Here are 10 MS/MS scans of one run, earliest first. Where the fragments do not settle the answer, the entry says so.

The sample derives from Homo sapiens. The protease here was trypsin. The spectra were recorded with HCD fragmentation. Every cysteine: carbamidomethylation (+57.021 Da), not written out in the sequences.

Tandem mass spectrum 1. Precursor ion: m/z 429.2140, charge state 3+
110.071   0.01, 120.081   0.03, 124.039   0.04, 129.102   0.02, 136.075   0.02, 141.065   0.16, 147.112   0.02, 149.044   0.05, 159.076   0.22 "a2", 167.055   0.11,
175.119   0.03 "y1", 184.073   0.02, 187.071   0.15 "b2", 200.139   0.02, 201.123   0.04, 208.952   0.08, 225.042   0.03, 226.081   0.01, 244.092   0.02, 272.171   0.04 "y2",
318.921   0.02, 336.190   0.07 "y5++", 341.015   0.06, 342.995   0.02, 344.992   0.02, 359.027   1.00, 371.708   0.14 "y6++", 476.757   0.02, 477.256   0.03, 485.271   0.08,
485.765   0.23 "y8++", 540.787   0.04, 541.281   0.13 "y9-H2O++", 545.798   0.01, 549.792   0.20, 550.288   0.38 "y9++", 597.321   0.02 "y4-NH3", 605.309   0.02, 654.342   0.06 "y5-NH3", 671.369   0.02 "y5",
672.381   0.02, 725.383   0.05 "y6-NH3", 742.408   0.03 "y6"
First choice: GEEN(+0.98)LAGWRPR (very high, 99%)
Modified residues: deamidation on N4
Formula: C55H84N18O18
Share of listed intensity explained: 42%
Backbone bonds with an ion: 6 of 10

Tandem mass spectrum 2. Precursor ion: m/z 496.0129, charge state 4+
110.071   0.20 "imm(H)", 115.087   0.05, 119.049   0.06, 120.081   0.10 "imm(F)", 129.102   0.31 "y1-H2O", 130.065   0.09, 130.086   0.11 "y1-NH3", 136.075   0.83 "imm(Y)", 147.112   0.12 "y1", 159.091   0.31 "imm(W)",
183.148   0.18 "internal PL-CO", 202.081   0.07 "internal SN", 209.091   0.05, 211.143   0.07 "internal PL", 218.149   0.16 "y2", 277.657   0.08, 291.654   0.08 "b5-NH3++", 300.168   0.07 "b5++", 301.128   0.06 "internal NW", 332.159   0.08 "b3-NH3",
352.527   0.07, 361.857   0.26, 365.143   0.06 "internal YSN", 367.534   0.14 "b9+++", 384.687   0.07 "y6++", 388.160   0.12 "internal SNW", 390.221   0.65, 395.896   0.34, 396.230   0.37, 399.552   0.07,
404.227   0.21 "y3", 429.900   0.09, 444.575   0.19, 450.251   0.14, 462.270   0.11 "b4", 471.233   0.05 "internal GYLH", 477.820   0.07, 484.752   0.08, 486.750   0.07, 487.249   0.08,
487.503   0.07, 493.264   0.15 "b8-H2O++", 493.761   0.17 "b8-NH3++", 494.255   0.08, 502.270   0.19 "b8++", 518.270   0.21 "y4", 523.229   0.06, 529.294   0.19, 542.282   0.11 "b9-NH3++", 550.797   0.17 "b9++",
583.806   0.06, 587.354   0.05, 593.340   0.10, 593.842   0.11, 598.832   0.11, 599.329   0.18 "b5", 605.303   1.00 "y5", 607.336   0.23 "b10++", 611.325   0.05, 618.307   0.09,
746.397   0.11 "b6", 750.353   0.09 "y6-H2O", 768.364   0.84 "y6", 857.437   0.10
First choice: KGYLHFKEPLYSNWAK (very high, 99%)
Modified residues: none
Formula: C96H137N23O23
Share of listed intensity explained: 64%
Backbone bonds with an ion: 11 of 15
Organism: Homo sapiens

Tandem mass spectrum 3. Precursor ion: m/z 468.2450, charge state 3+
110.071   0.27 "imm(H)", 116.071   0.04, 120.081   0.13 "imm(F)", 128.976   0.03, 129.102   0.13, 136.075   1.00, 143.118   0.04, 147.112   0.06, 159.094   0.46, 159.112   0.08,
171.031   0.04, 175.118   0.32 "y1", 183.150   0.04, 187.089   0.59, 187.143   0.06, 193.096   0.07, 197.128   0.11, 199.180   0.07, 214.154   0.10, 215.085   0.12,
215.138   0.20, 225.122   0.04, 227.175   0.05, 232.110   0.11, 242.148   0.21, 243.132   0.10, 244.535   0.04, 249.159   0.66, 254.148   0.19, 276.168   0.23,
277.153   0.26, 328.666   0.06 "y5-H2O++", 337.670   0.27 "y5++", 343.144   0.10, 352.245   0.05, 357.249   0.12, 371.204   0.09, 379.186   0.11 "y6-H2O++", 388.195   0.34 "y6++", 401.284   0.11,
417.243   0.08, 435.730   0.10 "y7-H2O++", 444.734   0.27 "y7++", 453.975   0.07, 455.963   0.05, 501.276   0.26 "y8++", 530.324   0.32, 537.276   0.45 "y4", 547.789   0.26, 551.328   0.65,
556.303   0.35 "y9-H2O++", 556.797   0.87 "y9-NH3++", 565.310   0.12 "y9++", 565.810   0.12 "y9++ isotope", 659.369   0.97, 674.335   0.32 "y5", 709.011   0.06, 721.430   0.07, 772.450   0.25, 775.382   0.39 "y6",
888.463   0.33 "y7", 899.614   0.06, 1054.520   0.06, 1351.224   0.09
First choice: CLQLLTHTFNR (very high, 99%)
Modified residues: only the fixed ones
Formula: C61H99N19O17S
Share of listed intensity explained: 37%
Backbone bonds with an ion: 7 of 10
Organism: Homo sapiens

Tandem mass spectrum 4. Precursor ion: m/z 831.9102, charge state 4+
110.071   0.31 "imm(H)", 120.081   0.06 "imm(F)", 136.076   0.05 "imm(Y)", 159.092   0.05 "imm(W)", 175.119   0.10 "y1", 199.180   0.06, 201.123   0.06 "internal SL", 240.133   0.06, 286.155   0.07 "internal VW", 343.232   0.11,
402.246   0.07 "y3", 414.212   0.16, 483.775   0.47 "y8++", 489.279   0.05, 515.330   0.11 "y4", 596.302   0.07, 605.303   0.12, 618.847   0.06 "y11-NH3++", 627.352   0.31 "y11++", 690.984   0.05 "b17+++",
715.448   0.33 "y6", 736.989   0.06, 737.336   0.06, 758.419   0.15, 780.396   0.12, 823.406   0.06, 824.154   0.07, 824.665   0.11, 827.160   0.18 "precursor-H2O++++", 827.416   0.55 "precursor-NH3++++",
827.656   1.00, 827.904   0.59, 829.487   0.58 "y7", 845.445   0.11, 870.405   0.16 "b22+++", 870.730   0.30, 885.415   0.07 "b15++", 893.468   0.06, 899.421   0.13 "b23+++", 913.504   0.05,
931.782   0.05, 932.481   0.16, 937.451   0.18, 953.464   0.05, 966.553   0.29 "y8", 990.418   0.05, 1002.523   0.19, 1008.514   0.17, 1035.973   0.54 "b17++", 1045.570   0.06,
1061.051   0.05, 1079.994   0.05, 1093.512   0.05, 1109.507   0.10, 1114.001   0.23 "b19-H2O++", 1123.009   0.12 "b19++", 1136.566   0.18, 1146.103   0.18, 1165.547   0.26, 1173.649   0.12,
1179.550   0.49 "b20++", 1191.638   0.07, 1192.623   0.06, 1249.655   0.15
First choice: SSHNSSRTFYRFEAVWDSSLHNSLLLNR picked at isotope +1 (high, 90%)
Modified residues: none
Formula: C146H219N45O45
Share of listed intensity explained: 50%
Backbone bonds with an ion: 10 of 27
Organism: Homo sapiens

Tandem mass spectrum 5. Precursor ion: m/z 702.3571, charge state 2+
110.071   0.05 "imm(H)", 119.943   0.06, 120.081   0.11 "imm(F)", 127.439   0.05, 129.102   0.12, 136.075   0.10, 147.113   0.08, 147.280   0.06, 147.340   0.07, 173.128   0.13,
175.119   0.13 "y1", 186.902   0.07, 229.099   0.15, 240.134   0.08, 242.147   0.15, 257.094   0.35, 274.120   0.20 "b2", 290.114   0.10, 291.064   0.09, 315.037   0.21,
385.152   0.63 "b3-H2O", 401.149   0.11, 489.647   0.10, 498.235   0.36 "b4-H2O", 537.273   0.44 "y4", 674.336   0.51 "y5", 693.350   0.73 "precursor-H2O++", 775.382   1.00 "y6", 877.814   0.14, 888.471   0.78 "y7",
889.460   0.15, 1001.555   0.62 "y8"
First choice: CLQ(+0.98)LLTHTFNR (very high, 98%)
Modified residues: deamidation on Q3
Formula: C61H98N18O18S
Share of listed intensity explained: 70%
Backbone bonds with an ion: 7 of 10
Organism: Homo sapiens

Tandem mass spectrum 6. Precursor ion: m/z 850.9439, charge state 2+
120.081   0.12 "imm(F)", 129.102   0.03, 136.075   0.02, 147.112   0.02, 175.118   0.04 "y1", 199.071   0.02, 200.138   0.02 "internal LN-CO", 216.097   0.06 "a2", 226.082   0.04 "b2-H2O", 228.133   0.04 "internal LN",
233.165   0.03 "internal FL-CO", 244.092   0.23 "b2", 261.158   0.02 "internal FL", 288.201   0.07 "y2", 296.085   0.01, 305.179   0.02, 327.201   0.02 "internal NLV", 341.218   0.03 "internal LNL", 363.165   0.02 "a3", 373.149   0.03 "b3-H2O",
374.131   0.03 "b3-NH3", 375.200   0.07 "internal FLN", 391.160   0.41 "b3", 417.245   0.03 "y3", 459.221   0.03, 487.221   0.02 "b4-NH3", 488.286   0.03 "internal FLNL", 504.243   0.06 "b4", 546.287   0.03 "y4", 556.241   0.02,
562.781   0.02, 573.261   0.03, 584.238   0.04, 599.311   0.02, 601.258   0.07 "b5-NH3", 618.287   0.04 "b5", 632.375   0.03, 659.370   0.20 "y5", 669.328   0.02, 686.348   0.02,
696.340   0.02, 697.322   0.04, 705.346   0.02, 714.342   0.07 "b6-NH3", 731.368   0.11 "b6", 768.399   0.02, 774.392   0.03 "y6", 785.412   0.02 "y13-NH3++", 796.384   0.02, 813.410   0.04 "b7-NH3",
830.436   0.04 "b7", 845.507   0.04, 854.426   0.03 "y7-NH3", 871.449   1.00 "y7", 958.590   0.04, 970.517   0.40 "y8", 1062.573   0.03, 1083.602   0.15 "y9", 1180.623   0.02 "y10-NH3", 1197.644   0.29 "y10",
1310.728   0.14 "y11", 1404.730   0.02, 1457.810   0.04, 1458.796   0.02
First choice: NEFLNLVPDIEEIR (very high, 99%)
Modified residues: none
Formula: C76H121N19O25
Share of listed intensity explained: 86%
Backbone bonds with an ion: 12 of 13
Organism: Homo sapiens

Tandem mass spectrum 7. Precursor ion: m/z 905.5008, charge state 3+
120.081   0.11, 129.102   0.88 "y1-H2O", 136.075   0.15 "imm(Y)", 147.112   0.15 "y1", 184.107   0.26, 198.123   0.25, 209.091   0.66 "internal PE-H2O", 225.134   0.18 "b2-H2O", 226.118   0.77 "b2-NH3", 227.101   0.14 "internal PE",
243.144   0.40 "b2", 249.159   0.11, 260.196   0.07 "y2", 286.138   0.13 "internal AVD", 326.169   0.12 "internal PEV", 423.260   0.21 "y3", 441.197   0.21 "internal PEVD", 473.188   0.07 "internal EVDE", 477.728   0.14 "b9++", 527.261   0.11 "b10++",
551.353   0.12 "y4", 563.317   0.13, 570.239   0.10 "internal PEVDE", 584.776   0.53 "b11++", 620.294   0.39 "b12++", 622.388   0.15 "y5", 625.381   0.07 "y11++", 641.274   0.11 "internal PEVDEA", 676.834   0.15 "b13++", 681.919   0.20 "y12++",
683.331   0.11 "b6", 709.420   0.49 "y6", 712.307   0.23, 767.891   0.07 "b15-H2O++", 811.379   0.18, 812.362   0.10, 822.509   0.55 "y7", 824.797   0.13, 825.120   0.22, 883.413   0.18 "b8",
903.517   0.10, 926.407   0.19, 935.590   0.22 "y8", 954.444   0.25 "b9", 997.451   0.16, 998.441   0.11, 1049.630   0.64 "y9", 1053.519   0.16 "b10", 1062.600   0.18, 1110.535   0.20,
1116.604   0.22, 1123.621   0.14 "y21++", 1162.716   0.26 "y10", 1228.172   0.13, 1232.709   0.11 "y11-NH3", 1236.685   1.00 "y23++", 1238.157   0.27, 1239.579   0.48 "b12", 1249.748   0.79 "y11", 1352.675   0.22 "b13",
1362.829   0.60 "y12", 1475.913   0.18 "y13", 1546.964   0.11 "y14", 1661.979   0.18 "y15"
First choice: NKPEVDEAAVDAILSLNIISAKYLK (very high, 99%)
Modified residues: none
Formula: C122H204N30O39
Share of listed intensity explained: 80%
Backbone bonds with an ion: 20 of 24
Organism: Homo sapiens

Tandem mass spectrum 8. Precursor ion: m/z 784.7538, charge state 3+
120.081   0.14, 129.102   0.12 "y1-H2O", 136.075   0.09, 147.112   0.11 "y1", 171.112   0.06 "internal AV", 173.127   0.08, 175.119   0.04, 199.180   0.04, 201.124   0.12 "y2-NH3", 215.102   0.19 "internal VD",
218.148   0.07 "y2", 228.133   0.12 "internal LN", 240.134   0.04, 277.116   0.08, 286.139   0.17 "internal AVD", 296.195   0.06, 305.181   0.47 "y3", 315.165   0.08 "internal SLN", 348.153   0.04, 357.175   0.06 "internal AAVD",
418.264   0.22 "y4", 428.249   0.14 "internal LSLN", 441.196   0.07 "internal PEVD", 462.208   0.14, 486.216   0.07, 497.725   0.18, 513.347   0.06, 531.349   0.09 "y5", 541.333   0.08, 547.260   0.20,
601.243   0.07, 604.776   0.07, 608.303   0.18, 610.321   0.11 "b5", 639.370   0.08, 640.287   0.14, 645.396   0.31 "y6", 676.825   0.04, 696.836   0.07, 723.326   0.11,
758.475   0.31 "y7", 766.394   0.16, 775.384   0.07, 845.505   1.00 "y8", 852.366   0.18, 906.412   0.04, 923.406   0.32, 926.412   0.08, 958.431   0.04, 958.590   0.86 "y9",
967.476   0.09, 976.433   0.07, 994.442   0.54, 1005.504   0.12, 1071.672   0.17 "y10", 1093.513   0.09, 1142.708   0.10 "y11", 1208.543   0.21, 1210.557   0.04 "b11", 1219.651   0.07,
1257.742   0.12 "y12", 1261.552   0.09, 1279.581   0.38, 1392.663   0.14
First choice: (+42.01)-NKPEVDEAAVDAILSLNIISAK (moderate, 80%); else NK(+42.01)PEVDEAAVDAILSLNIISAK (very low, 10%)
Organism: Homo sapiens

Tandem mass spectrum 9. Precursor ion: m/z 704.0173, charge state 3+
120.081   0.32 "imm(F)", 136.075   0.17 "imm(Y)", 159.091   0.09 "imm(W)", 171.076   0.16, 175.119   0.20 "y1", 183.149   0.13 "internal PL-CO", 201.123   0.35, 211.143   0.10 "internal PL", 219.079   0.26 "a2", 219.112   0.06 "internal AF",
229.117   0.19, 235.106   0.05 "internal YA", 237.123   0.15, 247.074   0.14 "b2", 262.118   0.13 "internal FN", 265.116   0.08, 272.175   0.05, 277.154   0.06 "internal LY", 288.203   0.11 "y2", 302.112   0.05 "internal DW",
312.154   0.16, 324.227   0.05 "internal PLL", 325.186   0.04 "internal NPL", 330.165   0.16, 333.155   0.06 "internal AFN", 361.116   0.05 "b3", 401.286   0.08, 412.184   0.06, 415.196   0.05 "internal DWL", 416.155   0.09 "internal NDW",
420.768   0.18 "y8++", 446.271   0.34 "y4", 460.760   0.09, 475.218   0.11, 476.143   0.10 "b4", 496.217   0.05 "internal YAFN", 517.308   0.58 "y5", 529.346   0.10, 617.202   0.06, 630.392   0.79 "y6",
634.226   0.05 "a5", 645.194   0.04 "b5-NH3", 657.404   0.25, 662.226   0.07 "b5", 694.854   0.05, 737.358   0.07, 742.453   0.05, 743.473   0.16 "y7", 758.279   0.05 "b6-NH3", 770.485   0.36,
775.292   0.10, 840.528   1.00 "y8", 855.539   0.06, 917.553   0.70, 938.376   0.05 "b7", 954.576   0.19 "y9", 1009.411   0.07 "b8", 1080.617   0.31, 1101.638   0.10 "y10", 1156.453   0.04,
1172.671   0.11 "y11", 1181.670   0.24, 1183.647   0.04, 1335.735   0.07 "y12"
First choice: DMNDWLYAFNPLLAGTIR (very high, 99%)
Modified residues: none
Formula: C97H144N24O27S
Share of listed intensity explained: 60%
Backbone bonds with an ion: 15 of 17
Organism: Homo sapiens

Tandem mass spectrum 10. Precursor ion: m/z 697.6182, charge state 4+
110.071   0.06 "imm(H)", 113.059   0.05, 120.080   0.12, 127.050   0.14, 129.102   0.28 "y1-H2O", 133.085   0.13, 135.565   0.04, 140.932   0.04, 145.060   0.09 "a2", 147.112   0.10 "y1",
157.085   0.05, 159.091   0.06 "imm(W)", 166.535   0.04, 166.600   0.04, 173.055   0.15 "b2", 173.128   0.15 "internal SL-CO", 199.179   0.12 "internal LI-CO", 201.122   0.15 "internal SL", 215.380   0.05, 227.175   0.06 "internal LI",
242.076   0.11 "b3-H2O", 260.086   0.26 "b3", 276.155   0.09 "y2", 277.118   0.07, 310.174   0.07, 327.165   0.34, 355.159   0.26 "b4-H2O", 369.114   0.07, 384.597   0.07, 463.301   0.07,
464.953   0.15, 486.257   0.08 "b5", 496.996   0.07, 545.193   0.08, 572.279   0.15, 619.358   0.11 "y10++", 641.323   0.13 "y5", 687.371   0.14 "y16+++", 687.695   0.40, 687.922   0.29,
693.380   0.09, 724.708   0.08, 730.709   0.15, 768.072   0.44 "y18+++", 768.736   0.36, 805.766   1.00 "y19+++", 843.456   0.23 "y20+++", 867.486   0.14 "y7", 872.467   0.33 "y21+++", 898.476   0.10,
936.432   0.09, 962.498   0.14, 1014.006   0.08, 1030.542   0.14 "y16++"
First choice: GDSLILEHQWELEKLELLHEVEK (high, 90%)
Modified residues: none
Formula: C126H199N31O40
Share of listed intensity explained: 56%
Backbone bonds with an ion: 10 of 22
Organism: Homo sapiens